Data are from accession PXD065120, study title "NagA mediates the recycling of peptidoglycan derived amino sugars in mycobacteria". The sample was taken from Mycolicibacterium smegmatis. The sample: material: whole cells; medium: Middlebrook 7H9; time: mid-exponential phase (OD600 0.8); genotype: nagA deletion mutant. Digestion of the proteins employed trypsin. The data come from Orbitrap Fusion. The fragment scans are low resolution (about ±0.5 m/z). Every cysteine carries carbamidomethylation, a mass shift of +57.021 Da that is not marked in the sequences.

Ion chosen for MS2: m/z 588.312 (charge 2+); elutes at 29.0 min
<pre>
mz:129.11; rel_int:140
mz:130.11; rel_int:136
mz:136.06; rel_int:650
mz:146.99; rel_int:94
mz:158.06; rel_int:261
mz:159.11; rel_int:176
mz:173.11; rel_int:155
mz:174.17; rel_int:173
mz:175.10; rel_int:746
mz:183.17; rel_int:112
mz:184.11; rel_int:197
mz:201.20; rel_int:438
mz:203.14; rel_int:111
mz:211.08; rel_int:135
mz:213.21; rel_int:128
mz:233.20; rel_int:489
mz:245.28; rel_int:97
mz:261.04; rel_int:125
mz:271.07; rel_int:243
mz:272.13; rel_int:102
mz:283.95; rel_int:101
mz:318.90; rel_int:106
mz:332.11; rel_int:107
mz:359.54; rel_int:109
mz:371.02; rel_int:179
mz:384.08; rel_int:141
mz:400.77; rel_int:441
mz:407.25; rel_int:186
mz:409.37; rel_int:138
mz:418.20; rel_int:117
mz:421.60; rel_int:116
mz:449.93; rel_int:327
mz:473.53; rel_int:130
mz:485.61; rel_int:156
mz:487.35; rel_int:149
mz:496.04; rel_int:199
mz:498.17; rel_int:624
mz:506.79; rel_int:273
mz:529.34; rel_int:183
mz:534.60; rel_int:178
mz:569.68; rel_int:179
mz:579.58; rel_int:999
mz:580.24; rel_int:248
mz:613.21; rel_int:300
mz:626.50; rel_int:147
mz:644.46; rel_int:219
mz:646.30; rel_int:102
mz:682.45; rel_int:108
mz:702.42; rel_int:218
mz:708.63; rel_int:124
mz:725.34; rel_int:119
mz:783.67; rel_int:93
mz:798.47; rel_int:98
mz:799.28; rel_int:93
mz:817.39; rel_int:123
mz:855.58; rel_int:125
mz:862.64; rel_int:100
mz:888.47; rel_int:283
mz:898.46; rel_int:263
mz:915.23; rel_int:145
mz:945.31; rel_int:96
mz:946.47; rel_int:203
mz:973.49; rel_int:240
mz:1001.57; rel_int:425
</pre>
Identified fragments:
175.10 → y1 +R
529.34 → y5
644.46 → y6 +D
400.77 → y7^2 +R
506.79 → y9^2 +PD
261.04 → b2 +YP
817.39 → b7
888.47 → b8 +A
1001.57 → b9 +L
233.20 → a2
579.58 → parent-18^2
Leading candidate: YPDRDAVALR
Probability correct: 99%
PTMs: none
Calculated mass: 1174.6095 Da
Matched intensity: 31%
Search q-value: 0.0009
Measured neutral mass: 1174.609 Da
Order taken from the database: A6-V7